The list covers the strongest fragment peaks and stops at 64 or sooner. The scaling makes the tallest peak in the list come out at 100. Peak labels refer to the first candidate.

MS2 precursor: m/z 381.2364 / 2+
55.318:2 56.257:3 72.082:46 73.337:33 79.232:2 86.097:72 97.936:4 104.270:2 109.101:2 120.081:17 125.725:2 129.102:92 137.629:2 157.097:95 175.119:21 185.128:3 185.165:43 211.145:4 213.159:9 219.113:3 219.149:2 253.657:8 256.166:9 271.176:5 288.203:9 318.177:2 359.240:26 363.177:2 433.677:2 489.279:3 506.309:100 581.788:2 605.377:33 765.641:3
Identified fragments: 175.119 y1 +R, 506.309 y4 +LAF, 253.657 y4²⁺, 605.377 y5 +V, 157.097 b2 +GV, 256.166 b3 +V, 489.279 y4-NH3, 129.102 a2, 185.128 int LA, 185.165 int VL-CO, 213.159 int VL, 219.113 int AF, 72.082 immonium V, 86.097 immonium L/I, 120.081 immonium F
Best match: GVVLAFR (70%)

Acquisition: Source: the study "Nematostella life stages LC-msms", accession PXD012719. Species sampled: Nematostella vectensis. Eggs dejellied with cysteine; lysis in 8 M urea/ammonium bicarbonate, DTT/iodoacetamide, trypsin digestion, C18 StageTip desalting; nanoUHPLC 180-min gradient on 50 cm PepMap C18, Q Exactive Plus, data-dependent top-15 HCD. Protease used: trypsin. Peptide fragmentation: HCD.